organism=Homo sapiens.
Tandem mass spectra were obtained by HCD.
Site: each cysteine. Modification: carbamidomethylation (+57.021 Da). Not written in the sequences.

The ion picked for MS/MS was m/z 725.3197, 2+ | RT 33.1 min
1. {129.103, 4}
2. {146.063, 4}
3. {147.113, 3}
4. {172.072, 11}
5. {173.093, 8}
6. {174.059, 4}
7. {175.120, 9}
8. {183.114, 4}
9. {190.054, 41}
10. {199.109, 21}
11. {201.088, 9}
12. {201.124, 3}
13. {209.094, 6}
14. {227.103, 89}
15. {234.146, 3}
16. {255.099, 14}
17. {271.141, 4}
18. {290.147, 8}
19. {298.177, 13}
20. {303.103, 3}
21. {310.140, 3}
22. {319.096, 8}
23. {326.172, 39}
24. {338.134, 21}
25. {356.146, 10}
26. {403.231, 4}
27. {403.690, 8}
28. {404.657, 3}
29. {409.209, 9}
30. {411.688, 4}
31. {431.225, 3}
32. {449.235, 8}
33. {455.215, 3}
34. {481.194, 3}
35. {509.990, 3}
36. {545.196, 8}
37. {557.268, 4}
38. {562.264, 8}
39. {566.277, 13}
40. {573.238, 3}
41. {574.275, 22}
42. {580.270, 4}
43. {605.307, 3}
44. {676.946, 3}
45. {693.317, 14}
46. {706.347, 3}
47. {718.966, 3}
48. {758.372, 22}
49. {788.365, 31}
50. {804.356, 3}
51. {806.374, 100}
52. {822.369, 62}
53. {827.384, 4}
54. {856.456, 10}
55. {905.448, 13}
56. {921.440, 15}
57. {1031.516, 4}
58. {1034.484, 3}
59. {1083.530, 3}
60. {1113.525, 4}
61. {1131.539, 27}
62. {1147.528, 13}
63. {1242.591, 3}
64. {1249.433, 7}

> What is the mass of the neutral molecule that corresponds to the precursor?
Using (m/z − 1.00728) × 2, the mass is 1448.625 Da.

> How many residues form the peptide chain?
12 residues long.

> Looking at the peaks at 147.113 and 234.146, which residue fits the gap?
Difference 87.033, in line with serine (S) (residue mass 87.032).

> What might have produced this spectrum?
[Acetyl]-M[Oxidation]EPEVPEMSQSK
Posterior probability: 99%

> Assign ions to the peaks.
129.10  y1-18
147.11  y1
190.05  b1
234.15  y2
255.10  b2-64
319.10  b2
326.17  int(PEV)
338.13  int(EPE-18)
356.15  int(EPE)
403.69  y7^2+
431.23  y4-18
449.24  y4
455.22  int(EPEV)
481.19  b4-64
545.20  b4
557.27  y10-18^2+
562.26  y5-18
566.28  y10^2+
573.24  int(PEMSQ)
580.27  y5
693.32  p-64^2+
788.37  y7-18
806.37  y7
905.45  y8
1034.48  y9
1113.53  y10-18
1131.54  y10
1242.59  y11-18

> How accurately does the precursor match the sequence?
By calculation the m/z is 725.3154, which means an error of +5.9 ppm.

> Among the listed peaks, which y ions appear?
y1, y2, y4, y5, y7, y8, y9 and y10.

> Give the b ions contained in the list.
b1, b2 and b4.